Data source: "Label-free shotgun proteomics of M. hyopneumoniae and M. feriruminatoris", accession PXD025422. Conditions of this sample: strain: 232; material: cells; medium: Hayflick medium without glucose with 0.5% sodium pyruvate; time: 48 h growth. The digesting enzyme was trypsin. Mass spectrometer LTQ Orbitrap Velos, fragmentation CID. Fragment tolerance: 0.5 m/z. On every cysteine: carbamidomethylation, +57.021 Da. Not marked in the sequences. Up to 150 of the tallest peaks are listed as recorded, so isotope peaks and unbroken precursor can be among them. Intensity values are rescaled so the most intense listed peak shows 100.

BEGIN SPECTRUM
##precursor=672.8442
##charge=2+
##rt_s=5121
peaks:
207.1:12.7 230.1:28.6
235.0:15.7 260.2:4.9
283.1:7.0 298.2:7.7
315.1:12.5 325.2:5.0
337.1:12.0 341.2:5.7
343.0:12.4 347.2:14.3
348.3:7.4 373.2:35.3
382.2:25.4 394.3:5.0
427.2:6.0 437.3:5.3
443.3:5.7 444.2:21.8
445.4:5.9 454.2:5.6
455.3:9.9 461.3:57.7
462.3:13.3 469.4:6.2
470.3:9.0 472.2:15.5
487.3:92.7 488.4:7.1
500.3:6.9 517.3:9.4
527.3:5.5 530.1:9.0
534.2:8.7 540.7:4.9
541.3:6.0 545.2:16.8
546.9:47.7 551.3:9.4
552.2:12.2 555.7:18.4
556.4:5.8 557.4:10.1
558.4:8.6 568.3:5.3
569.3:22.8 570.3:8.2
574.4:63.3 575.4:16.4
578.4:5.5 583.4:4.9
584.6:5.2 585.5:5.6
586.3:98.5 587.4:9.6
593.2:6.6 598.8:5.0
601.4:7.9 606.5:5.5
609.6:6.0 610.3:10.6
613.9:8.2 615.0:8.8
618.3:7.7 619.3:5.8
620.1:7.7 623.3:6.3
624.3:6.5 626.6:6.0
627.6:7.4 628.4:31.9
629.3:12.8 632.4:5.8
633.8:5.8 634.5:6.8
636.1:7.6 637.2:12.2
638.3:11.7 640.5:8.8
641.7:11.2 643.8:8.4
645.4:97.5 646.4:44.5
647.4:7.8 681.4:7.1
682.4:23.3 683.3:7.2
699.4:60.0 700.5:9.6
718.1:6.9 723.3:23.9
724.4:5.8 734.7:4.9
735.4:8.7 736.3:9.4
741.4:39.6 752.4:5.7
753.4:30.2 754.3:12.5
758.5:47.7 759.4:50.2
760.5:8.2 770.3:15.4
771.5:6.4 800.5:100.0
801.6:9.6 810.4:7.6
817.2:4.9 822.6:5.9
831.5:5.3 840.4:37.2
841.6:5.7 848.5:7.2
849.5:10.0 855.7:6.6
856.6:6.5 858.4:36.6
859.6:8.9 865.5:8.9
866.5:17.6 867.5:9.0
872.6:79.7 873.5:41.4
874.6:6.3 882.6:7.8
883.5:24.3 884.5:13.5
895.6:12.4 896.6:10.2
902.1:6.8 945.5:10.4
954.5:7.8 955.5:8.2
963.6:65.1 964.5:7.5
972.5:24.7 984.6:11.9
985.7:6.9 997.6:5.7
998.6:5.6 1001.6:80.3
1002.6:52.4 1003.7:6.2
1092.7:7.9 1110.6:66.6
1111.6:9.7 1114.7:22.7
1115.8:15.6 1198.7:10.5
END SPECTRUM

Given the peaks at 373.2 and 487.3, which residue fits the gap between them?
Spacing 114.1 -> asparagine (N), residue mass 114.0.

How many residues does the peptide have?
Peptide length = 11 residues.

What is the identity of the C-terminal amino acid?
Lysine, symbol K.

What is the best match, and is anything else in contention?
SFFYTLVNPEK, probability 99%

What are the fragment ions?
373.2 is y3 | 487.3 is y4 | 586.3 is y5 | 699.4 is y6 | 800.5 is y7 | 963.6 is y8 | 1110.6 is y9 | 235.0 is b2 | 382.2 is b3 | 545.2 is b4 | 759.4 is b6 | 858.4 is b7 | 972.5 is b8 | 1198.7 is b10 | 470.3 is y4-NH3 | 568.3 is y5-H2O | 569.3 is y5-NH3 | 681.4 is y6-H2O | 682.4 is y6-NH3 | 1092.7 is y9-H2O | 527.3 is b4-H2O | 741.4 is b6-H2O | 840.4 is b7-H2O | 954.5 is b8-H2O | 955.5 is b8-NH3 | 207.1 is a2 | 517.3 is a4 | 618.3 is a5 | 488.4 is y4 M+1 | 570.3 is y5-NH3 M+1 | 587.4 is y5 M+1 | 683.3 is y6-NH3 M+1 | 700.5 is y6 M+1 | 760.5 is b6 M+1 | 801.6 is y7 M+1 | 841.6 is b7-H2O M+1 | 859.6 is b7 M+1 | 964.5 is y8 M+1 | 1111.6 is y9 M+1

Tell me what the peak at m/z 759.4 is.
The peak at m/z 759.4 belongs to b6, i.e. the first 6 residues (SFFYTL), charge 1+.

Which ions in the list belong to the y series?
y3, y4, y5, y6, y7, y8 and y9.